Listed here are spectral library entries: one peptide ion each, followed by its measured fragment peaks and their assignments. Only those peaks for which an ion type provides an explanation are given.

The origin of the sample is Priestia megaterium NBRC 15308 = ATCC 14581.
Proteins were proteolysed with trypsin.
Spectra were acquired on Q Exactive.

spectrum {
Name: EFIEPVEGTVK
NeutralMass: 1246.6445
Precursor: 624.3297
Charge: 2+
840.439 (3.8) y8-18
729.412 (36.9) y7
632.362 (8.0) y6
533.289 (18.8) y5
515.281 (8.7) y5-18
404.251 (12.8) y4
386.238 (9.2) y4-18
372.192 (5.7) b3-18
365.210 (14.1) y7^2
326.172 (5.6) int. EPV
277.118 (33.2) b2
259.107 (30.3) b2-18
249.123 (100.0) a2
246.181 (6.0) y2
243.134 (21.2) int. IE
215.139 (14.0) int. IE-28
201.122 (5.6) int. TV
197.129 (14.3) int. PV
169.133 (20.8) int. PV-28
147.113 (8.2) y1
130.086 (8.1) y1-17
129.102 (21.0) y1-18
120.081 (48.2) imm F
102.055 (6.2) a1
}
Reliability: secure